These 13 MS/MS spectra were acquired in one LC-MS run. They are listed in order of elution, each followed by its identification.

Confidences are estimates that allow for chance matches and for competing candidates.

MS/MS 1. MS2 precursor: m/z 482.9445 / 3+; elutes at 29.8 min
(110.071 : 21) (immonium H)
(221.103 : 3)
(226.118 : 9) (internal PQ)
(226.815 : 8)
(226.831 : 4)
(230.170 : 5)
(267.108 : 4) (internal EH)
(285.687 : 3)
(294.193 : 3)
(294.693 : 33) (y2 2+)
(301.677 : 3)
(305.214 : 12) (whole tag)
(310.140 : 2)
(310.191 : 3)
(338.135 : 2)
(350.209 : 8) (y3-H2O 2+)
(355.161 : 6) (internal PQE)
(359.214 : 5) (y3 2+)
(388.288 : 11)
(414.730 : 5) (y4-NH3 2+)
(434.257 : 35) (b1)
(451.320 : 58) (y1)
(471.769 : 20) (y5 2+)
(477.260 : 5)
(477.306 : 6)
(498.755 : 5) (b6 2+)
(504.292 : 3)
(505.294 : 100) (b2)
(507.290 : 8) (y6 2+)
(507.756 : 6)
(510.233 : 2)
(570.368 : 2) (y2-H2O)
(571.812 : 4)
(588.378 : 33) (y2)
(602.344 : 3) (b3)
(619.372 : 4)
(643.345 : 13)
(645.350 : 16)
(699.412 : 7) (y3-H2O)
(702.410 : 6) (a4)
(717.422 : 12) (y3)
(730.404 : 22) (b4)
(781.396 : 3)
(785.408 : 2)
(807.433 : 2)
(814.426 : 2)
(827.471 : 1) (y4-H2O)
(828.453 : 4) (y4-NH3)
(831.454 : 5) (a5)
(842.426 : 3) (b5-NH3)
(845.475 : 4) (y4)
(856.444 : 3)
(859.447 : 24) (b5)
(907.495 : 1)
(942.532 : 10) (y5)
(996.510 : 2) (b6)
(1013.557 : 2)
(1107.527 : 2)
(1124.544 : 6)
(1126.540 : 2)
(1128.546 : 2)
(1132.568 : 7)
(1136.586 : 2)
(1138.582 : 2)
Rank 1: [+304.2071]-EAPQEHK[+304.2071]
Certainty: 0.99
Modifications: a TMTpro tag on the N-terminus and a TMTpro tag on K7 | Mass error: -0.5 ppm

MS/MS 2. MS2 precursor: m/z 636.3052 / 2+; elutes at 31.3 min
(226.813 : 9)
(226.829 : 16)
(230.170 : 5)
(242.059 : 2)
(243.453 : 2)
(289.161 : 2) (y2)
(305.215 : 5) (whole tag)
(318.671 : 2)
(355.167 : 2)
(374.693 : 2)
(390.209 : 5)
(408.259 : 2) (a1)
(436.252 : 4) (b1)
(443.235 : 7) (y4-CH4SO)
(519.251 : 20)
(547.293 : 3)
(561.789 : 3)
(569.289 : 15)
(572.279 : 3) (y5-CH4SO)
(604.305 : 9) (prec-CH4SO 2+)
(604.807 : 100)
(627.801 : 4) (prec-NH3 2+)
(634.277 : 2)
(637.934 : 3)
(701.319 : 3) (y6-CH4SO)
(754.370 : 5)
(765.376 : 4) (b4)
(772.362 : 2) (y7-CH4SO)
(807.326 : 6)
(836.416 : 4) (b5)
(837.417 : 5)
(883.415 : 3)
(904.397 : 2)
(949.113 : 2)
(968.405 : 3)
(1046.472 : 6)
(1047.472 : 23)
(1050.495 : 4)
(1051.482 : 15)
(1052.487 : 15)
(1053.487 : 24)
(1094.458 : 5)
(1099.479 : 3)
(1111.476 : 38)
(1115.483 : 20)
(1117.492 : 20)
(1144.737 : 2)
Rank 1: [+304.2071]-MAEEAM[+15.9949]NR
Certainty: 0.90
Modifications: a TMTpro tag on the N-terminus and oxidation on M6 | Mass error: -0.9 ppm

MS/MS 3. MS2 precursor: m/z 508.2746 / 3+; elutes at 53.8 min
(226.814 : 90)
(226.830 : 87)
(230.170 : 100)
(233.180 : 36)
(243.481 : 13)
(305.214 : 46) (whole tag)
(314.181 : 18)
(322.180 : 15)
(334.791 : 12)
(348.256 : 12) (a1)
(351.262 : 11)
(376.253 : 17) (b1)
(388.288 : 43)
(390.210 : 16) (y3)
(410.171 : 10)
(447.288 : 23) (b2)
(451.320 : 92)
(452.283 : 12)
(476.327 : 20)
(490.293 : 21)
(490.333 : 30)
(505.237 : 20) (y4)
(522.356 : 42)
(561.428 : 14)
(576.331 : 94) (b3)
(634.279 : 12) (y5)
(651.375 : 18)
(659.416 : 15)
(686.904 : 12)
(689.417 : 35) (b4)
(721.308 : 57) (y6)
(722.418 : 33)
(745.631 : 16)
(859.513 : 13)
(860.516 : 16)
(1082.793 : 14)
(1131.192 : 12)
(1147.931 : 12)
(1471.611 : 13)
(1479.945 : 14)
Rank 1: [+304.2071]-AAEILSEDSQR
Certainty: 0.99
Modifications: a TMTpro tag on the N-terminus | Mass error: +4.0 ppm

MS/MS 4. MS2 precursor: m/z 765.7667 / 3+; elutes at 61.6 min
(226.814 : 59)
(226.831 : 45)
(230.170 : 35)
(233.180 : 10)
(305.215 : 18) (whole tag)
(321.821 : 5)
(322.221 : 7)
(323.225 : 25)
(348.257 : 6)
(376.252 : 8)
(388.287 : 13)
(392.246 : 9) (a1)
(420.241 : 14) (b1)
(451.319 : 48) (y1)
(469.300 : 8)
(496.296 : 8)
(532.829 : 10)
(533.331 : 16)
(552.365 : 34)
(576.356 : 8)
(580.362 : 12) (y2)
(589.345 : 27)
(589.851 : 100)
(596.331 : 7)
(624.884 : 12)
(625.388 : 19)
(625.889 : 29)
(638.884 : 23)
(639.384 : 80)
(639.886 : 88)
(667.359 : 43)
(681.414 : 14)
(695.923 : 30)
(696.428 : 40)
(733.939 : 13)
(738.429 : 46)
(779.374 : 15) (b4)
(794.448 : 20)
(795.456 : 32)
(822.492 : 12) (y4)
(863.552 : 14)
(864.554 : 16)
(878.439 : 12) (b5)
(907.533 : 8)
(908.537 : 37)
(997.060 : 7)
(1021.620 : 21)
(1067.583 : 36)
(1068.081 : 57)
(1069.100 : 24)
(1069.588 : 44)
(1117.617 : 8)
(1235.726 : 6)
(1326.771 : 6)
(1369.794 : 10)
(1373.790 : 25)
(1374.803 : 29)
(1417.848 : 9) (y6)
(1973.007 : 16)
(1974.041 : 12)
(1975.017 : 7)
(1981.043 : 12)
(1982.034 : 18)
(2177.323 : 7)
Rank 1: [+304.2071]-DTEEVYK[+304.2071]EIEK[+304.2071]
Certainty: 0.90
Modifications: a TMTpro tag on the N-terminus, a TMTpro tag on K7 and a TMTpro tag on K11 | Mass error: -1.9 ppm

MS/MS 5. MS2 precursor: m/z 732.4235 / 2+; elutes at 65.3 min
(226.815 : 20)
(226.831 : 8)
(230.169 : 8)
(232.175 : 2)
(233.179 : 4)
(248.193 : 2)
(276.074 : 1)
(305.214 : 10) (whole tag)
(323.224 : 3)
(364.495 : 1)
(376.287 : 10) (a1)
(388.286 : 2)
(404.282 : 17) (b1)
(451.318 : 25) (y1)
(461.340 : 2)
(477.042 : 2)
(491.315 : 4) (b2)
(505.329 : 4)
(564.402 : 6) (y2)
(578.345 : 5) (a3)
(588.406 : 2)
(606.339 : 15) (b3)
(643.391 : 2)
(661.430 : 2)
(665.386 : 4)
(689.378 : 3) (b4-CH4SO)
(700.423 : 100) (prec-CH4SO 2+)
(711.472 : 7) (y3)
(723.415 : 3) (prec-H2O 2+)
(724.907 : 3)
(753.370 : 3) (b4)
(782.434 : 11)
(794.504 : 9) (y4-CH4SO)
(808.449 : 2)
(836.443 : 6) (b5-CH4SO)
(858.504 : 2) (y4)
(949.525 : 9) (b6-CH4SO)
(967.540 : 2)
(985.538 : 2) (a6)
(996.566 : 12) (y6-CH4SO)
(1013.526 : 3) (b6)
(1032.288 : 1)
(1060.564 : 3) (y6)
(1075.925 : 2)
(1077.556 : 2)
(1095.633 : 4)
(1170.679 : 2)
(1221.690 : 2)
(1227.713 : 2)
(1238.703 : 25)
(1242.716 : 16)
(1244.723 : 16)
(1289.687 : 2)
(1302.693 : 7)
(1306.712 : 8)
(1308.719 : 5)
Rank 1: [+304.2071]-VSDM[+15.9949]FLK[+304.2071]
Certainty: 0.99
Modifications: a TMTpro tag on the N-terminus, oxidation on M4 and a TMTpro tag on K7 | Mass error: -1.8 ppm

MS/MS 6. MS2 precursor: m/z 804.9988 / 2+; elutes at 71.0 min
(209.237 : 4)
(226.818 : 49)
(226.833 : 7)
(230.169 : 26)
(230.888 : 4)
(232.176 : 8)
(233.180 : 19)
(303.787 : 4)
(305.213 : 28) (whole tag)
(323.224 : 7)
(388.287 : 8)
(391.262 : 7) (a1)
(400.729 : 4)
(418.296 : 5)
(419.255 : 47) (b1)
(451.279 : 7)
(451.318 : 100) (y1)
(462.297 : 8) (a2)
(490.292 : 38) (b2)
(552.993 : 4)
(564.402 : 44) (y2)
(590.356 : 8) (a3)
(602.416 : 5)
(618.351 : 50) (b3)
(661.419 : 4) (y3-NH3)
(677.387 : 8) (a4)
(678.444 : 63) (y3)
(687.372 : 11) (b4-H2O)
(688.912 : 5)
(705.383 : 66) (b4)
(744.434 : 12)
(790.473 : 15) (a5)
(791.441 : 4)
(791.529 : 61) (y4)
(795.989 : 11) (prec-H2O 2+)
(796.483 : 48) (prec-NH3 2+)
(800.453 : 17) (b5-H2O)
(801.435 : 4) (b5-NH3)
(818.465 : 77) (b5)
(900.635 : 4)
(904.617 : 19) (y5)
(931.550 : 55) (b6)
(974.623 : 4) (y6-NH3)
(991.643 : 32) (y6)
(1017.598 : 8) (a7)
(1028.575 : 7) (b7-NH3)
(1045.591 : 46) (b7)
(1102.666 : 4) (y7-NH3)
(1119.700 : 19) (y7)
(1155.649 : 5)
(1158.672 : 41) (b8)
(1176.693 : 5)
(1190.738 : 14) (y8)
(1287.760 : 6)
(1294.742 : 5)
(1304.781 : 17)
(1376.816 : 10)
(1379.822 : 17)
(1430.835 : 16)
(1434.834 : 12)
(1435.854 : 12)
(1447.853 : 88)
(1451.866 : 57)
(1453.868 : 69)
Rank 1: [+304.2071]-NAQSILNLK[+304.2071]
Certainty: 0.99
Modifications: a TMTpro tag on the N-terminus and a TMTpro tag on K9 | Mass error: -1.6 ppm

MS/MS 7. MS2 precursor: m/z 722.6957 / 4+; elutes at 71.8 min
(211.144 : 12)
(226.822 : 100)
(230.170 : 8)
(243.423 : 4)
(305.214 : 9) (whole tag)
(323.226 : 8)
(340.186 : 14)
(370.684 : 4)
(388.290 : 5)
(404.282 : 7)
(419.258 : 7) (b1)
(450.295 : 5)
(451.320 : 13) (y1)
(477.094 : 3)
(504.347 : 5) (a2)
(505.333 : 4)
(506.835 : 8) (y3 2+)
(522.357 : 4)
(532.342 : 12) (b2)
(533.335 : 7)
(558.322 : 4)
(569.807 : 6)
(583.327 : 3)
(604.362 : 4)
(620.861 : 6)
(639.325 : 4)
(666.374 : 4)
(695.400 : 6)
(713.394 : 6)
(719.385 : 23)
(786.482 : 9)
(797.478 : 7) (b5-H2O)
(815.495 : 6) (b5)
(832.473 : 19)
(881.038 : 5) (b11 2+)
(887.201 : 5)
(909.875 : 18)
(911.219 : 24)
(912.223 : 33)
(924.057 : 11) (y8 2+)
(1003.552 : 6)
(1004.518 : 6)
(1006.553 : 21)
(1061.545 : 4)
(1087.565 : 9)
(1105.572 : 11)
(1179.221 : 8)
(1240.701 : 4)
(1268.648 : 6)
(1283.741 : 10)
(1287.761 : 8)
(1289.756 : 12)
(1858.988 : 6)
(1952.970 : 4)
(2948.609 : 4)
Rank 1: [+304.2071]-NLPVSLISAEK[+304.2071]DK[+304.2071]EK[+304.2071]
Certainty: 0.90
Modifications: a TMTpro tag on the N-terminus, a TMTpro tag on K11, a TMTpro tag on K13 and a TMTpro tag on K15 | Mass error: +0.0 ppm

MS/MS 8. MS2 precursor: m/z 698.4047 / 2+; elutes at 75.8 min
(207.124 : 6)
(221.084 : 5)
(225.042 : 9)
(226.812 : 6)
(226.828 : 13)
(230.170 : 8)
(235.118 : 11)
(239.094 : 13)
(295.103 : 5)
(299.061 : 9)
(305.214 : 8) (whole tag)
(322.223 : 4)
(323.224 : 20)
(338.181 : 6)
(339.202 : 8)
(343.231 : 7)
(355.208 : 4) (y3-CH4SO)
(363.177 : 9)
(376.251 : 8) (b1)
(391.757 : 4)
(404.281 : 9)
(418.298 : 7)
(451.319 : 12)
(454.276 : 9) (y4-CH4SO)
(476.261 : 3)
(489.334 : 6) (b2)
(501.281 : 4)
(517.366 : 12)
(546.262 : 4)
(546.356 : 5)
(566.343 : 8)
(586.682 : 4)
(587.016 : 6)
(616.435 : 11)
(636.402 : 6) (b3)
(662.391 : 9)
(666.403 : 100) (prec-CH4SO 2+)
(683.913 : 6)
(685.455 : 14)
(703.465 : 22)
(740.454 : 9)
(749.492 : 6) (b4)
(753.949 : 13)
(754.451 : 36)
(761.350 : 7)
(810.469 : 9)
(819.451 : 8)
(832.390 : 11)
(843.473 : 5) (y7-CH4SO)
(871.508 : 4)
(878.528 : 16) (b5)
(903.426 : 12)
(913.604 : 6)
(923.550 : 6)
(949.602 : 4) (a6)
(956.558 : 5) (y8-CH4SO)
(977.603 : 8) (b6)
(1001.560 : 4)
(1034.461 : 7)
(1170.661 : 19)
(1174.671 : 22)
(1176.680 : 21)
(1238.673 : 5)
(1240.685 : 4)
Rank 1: [+304.2071]-AIFLEVPM[+15.9949]R
Certainty: 0.90
Modifications: a TMTpro tag on the N-terminus and oxidation on M8 | Mass error: +2.3 ppm

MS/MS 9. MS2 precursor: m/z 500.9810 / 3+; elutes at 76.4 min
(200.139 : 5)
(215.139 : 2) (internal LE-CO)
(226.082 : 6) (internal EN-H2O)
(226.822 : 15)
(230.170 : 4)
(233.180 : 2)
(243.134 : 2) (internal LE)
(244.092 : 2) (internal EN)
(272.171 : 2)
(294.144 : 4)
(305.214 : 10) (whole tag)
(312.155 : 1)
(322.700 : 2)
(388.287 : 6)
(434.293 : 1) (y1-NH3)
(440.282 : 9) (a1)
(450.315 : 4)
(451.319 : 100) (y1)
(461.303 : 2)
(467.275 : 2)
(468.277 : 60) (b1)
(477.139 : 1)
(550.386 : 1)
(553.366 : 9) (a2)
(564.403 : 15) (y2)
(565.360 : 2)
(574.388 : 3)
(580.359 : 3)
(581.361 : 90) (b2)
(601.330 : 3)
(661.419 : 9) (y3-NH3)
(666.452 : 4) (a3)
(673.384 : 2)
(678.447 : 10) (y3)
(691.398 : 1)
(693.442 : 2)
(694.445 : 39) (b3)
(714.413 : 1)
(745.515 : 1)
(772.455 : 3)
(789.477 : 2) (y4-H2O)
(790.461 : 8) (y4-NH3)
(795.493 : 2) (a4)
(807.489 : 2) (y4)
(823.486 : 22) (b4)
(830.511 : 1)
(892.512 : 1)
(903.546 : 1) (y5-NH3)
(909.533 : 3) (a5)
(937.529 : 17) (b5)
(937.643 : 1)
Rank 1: [+304.2071]-YLLENIK[+304.2071]
Certainty: 0.99
Modifications: a TMTpro tag on the N-terminus and a TMTpro tag on K7 | Mass error: +0.2 ppm

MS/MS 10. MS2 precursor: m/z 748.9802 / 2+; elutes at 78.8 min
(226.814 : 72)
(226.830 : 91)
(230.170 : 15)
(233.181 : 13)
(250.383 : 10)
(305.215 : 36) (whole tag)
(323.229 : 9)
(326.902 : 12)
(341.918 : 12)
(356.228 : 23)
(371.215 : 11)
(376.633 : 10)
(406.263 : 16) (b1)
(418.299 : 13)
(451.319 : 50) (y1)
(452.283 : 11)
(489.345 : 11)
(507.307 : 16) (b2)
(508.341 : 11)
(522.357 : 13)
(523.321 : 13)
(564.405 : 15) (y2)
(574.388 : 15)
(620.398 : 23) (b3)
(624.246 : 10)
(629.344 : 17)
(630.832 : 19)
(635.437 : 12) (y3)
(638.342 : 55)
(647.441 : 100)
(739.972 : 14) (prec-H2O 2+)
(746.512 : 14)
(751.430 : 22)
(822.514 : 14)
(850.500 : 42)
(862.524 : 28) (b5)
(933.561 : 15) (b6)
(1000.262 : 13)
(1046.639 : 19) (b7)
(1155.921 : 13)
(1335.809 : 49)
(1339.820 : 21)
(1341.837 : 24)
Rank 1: [+304.2071]-TTLIEALK[+304.2071]
Certainty: 0.98
Modifications: a TMTpro tag on the N-terminus and a TMTpro tag on K8 | Mass error: -0.8 ppm
Apparently also in the isolation window: [+304.2071]-FADIVPVK[+304.2071] (2+), giving 523.32 is b2, 647.44 is y3, 746.51 is y4, 751.43 is b4, 850.50 is b5

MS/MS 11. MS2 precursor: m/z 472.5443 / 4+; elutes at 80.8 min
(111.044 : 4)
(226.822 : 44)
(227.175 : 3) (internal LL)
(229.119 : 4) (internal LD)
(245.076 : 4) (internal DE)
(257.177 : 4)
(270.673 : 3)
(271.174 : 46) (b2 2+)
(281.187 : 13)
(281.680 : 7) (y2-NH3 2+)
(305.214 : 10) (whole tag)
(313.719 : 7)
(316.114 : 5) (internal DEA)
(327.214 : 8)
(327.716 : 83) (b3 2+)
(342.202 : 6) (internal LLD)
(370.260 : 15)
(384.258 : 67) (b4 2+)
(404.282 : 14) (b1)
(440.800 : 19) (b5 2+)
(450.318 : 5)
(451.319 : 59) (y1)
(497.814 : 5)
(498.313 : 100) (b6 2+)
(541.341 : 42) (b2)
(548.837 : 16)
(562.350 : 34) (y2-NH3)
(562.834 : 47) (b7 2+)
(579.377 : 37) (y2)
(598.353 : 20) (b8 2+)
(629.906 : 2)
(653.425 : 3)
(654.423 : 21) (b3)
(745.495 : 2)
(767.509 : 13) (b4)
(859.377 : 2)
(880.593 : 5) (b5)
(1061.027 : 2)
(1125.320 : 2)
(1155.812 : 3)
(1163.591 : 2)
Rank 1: [+304.2071]-VHLLLDEALQK[+304.2071]
Certainty: 0.99
Modifications: a TMTpro tag on the N-terminus and a TMTpro tag on K11 | Mass error: -0.3 ppm

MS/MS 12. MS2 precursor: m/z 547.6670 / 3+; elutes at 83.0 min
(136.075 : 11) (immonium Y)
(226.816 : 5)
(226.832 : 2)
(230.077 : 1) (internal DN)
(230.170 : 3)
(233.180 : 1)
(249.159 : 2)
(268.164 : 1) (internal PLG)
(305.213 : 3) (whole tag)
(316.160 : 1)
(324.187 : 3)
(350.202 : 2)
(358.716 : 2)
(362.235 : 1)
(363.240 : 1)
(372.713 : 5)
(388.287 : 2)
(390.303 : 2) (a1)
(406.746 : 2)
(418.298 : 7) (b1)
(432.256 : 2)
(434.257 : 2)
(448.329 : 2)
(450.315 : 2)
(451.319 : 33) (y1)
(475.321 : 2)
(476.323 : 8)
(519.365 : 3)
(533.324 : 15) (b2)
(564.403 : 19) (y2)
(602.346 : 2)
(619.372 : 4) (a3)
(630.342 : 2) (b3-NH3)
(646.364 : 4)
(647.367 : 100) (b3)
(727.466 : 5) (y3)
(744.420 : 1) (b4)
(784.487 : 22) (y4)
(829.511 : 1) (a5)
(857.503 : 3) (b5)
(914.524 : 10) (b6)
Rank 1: [+304.2071]-IDNPLGYLK[+304.2071]
Certainty: 0.99
Modifications: a TMTpro tag on the N-terminus and a TMTpro tag on K9 | Mass error: -0.2 ppm

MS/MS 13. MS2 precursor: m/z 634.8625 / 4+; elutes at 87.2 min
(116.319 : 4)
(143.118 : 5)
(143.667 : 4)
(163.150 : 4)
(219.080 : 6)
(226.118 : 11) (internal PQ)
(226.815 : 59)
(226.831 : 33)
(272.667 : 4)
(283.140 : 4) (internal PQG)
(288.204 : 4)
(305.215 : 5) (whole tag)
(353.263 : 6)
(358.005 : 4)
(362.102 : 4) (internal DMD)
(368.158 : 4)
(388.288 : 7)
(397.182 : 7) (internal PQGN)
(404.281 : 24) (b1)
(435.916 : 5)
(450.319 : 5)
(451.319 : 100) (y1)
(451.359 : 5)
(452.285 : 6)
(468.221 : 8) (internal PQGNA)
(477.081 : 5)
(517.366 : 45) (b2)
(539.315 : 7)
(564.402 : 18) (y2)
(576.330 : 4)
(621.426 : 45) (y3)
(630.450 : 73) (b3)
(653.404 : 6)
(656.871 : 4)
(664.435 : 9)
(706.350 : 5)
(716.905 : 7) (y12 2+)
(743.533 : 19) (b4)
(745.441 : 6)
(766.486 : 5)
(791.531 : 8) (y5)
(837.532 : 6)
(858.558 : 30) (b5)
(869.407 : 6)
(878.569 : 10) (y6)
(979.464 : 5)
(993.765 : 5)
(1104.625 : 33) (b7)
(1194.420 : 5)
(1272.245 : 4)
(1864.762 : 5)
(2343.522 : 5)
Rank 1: [+304.2071]-VLLIDMDPQGNASSGLGIK[+304.2071]
Certainty: 0.99
Modifications: a TMTpro tag on the N-terminus and a TMTpro tag on K19 | Mass error: -0.7 ppm

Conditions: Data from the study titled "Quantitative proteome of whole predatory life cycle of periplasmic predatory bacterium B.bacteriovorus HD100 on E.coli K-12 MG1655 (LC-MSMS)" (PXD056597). The biological material was derived from Bdellovibrio bacteriovorus HD100. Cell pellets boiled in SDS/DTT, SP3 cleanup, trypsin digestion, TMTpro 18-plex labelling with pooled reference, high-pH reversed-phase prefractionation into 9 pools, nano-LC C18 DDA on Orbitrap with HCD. Sample details: strain: HD100 and K-12 MG1655; material: cell pellet; genotype: wild type; medium: Ca/HEPES buffer. The proteins had been digested by trypsin. Acquisition instrument: Orbitrap Fusion Lumos.